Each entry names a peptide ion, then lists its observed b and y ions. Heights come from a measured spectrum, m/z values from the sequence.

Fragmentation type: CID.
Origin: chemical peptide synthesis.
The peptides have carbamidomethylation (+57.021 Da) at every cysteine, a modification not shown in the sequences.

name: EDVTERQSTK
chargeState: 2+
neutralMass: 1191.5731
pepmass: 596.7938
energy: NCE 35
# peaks
<245.077, 56> <b2+>
<335.193, 56> <y3+>
<425.225, 83> <y7++>
<474.759, 1000> <y8++>
<532.273, 250> <y9++>
<574.235, 83> <b5+>
<619.352, 167> <y5+>
<730.337, 83> <b6+>
<748.395, 56> <y6+>
<849.442, 222> <y7+>
<858.395, 56> <b7+>
<945.427, 56> <b8+>
<948.511, 28> <y8+>
<1046.475, 111> <b9+>
END

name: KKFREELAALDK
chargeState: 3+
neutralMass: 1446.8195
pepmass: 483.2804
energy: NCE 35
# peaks
<147.113, 34> <y1+>
<259.153, 11> <y5++>
<262.140, 57> <y2+>
<345.208, 11> <b5++>
<375.224, 34> <y3+>
<404.266, 11> <b3+>
<409.730, 126> <b6++>
<444.737, 23> <y8++>
<446.261, 69> <y4+>
<466.272, 161> <b7++>
<501.790, 69> <b8++>
<517.298, 92> <y5+>
<522.788, 23> <y9++>
<537.309, 115> <b9++>
<560.367, 11> <b4+>
<593.851, 184> <b10++>
<596.322, 598> <y10++>
<630.382, 46> <y6+>
<651.364, 793> <b11++>
<660.370, 1000> <y11++>
<689.409, 23> <b5+>
<818.452, 161> <b6+>
<931.536, 11> <b7+>
END

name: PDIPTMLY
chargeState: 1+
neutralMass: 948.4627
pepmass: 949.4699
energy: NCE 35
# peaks
<326.171, 20> <b3+>
<426.206, 20> <y3+>
<524.271, 110> <b5+>
<624.306, 750> <y5+>
<655.312, 530> <b6+>
<737.390, 130> <y6+>
<768.396, 1000> <b7+>
END

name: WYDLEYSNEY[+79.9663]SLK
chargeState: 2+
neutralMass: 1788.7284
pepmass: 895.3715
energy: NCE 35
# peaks
<260.197, 30> <y2+>
<347.229, 50> <y3+>
<350.150, 70> <b2+>
<460.692, 10> <y7++>
<465.177, 210> <b3+>
<542.223, 10> <y8++>
<578.261, 50> <b4+>
<590.259, 120> <y4+>
<606.745, 20> <y9++>
<663.287, 20> <y10++>
<707.304, 240> <b5+>
<719.301, 70> <y5+>
<720.800, 40> <y11++>
<802.332, 80> <y12++>
<833.344, 330> <y6+>
<870.367, 280> <b6+>
<920.376, 650> <y7+>
<957.399, 40> <b7+>
<1071.442, 20> <b8+>
<1083.439, 1000> <y8+>
<1200.484, 40> <b9+>
<1212.482, 380> <y9+>
<1325.566, 250> <y10+>
<1440.593, 390> <y11+>
<1443.514, 50> <b10+>
<1530.546, 10> <b11+>
<1603.656, 40> <y12+>
<1643.630, 50> <b12+>
END

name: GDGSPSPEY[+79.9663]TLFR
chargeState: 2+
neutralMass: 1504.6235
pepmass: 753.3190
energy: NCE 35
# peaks
<317.109, 20> <b4+>
<322.187, 20> <y2+>
<435.271, 20> <y3+>
<454.699, 10> <y6++>
<501.194, 50> <b6+>
<503.226, 180> <y7++>
<536.319, 40> <y4+>
<546.742, 30> <y8++>
<595.268, 1000> <y9++>
<638.784, 90> <y10++>
<667.295, 70> <y11++>
<724.808, 40> <y12++>
<727.289, 20> <b8+>
<779.349, 40> <y5+>
<908.391, 30> <y6+>
<970.319, 10> <b9+>
<1005.444, 340> <y7+>
<1092.476, 70> <y8+>
<1184.451, 10> <b11+>
<1189.529, 200> <y9+>
<1331.519, 20> <b12+>
END

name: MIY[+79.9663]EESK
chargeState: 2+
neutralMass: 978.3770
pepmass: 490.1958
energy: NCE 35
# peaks
<147.113, 20> <y1+>
<234.145, 100> <y2+>
<245.132, 170> <b2+>
<363.187, 30> <y3+>
<424.676, 40> <y6++>
<617.204, 40> <b4+>
<735.260, 1000> <y5+>
<746.247, 110> <b5+>
<833.279, 40> <b6+>
<848.344, 180> <y6+>
END

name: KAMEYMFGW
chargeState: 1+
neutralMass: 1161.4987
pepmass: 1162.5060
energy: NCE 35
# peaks
<409.187, 20> <y3+>
<460.222, 50> <b4+>
<540.228, 20> <y4+>
<623.286, 140> <b5+>
<703.291, 40> <y5+>
<754.326, 390> <b6+>
<832.333, 20> <y6+>
<901.395, 1000> <b7+>
<958.416, 580> <b8+>
<963.374, 30> <y7+>
<1034.411, 30> <y8+>
END

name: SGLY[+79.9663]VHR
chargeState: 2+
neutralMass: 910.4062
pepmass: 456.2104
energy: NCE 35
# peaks
<145.061, 10> <b2+>
<175.119, 150> <y1+>
<258.145, 110> <b3+>
<312.178, 250> <y2+>
<327.642, 130> <y4++>
<384.184, 1000> <y5++>
<411.246, 390> <y3+>
<412.694, 470> <y6++>
<501.174, 280> <b4+>
<600.243, 90> <b5+>
<654.276, 990> <y4+>
<737.302, 190> <b6+>
<767.360, 110> <y5+>
<824.381, 20> <y6+>
END

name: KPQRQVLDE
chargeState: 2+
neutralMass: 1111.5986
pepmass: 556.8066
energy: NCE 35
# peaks
<226.155, 50> <b2+>
<255.661, 20> <b4++>
<263.087, 50> <y2+>
<354.214, 20> <b3+>
<369.224, 40> <b6++>
<376.171, 30> <y3+>
<425.767, 270> <b7++>
<444.233, 20> <y7++>
<475.240, 60> <y4+>
<483.280, 1000> <b8++>
<492.759, 310> <y8++>
<510.315, 40> <b4+>
<603.298, 20> <y5+>
<638.373, 20> <b5+>
<737.442, 60> <b6+>
<759.400, 70> <y6+>
<850.526, 60> <b7+>
<887.458, 60> <y7+>
<965.553, 30> <b8+>
<984.511, 200> <y8+>
END

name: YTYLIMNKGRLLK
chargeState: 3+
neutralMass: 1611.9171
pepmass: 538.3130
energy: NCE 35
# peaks
<265.118, 80> <b2+>
<414.774, 30> <y7++>
<428.182, 20> <b3+>
<480.295, 110> <y8++>
<514.268, 20> <b8++>
<529.382, 30> <y4+>
<586.404, 30> <y5+>
<593.379, 130> <y10++>
<654.350, 10> <b5+>
<674.910, 1000> <y11++>
<677.371, 30> <b11++>
<714.498, 10> <y6+>
<725.434, 220> <y12++>
<733.913, 30> <b12++>
<828.541, 10> <y7+>
END

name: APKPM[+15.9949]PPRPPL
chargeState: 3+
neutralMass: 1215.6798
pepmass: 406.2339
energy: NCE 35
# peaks
<169.097, 42> <b2+>
<271.144, 99> <b5++>
<319.670, 70> <b6++>
<326.207, 56> <y3+>
<338.711, 169> <y6++>
<368.197, 70> <b7++>
<394.245, 28> <b4+>
<446.247, 169> <b8++>
<460.755, 56> <y8++>
<482.309, 14> <y4+>
<494.773, 169> <b9++>
<524.802, 240> <y9++>
<541.280, 113> <b5+>
<543.300, 56> <b10++>
<573.329, 1000> <y10++>
<579.361, 141> <y5+>
<676.414, 225> <y6+>
END